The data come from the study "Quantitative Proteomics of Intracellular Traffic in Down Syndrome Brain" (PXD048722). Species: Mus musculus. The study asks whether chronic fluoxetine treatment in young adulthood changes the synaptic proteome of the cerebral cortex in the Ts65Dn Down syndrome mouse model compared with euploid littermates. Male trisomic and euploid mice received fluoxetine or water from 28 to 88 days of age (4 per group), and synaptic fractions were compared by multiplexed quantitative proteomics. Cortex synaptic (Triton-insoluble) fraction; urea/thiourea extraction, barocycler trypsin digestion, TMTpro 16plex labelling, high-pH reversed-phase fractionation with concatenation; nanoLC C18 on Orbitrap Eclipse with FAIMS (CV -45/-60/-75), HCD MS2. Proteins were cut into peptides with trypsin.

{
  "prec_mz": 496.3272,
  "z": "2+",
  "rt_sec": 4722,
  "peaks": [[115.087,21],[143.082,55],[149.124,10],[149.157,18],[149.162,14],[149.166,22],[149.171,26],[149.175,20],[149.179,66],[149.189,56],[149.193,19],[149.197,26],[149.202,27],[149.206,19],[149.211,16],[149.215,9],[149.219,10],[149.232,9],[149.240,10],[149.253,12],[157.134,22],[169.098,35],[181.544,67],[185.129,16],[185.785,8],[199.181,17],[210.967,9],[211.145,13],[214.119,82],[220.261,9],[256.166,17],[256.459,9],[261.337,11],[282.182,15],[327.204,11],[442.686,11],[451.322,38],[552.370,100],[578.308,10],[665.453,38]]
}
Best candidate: AAALLTK[TMTpro]
Posterior probability: 98%
Mods: a TMTpro tag on K7
Elemental formula: C39[13C]7H83N9[15N]2O12
Calculated monoisotopic mass: 990.6398 Da
Mass error: +0.0 ppm
Matched intensity: 36%
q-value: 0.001
Measured neutral mass: 990.640 Da
Fragment annotation: {"115.087": "a2", "143.082": "b2", "214.119": "b3", "256.166": "AAL internal", "327.204": "b4", "451.322": "y1", "552.370": "y2", "665.453": "y3"}